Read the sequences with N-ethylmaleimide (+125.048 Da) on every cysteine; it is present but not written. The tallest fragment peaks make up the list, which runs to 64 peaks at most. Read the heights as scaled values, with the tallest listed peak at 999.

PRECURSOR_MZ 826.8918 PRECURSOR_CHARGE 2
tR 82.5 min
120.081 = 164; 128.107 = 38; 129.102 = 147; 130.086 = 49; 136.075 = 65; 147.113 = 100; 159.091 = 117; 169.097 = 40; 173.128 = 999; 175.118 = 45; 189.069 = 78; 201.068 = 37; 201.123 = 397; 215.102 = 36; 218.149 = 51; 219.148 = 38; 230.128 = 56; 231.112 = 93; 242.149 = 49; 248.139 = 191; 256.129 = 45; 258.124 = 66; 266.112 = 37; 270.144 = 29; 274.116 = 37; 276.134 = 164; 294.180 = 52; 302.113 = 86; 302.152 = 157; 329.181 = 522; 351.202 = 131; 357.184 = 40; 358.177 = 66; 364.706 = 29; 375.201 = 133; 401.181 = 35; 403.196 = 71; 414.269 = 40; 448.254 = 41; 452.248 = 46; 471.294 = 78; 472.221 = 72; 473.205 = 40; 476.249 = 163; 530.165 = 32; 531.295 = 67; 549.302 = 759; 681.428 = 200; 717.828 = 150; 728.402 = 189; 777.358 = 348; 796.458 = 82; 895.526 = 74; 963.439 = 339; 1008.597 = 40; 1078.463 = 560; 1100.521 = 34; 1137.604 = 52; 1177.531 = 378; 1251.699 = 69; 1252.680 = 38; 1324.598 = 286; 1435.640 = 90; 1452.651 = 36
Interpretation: SIQFVDWCPTGFK - 99%
Modified residues: only the fixed ones
Formula: C78H109N17O21S
Error: -0.9 ppm
Intensity explained: 78%
Bond coverage: 11 of 12
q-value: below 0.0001
Precursor neutral mass: 1651.769 Da
Residues the ladder does not order: S1-I2
Peaks accounted for: 120.081: imm F; 129.102: y1-H2O; 130.086: y1-NH3; 147.113: y1; 159.091: imm W; 173.128: a2; 201.123: b2; 215.102: int. VD; 242.149: int. IQ; 248.139: int. QF-CO; 256.129: int. PTG; 274.116: int. DW-CO; 276.134: int. QF; 294.180: y2; 302.113: int. DW; 329.181: b3; 351.202: y3; 375.201: int. QFV; 401.181: int. VDW; 403.196: int. PTGF; 448.254: a4; 452.248: y4; 476.249: b4; 530.165: int. DWC; 531.295: y5-H2O; 549.302: y5; 717.828: y11-H2O²⁺; 777.358: y6; 963.439: y7; 1078.463: y8; 1177.531: y9; 1324.598: y10; 1435.640: y11-NH3; 1452.651: y11
Probably mixed in: MGLVDQLVDPLGPGIK (2+), giving 189.069: b2; 302.152: b3; 414.269: y4; 471.294: y5; 681.428: y7; 796.458: y8; 895.526: y9; 1251.699: y12

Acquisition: Sample organism: Rattus norvegicus. Sample conditions: material: cardiac mitochondria; treatment: ex vivo ischemia-reperfusion; medium: hyperglycemic Krebs-Henseleit buffer. Cleavage enzyme: trypsin. The data come from Q Exactive HF.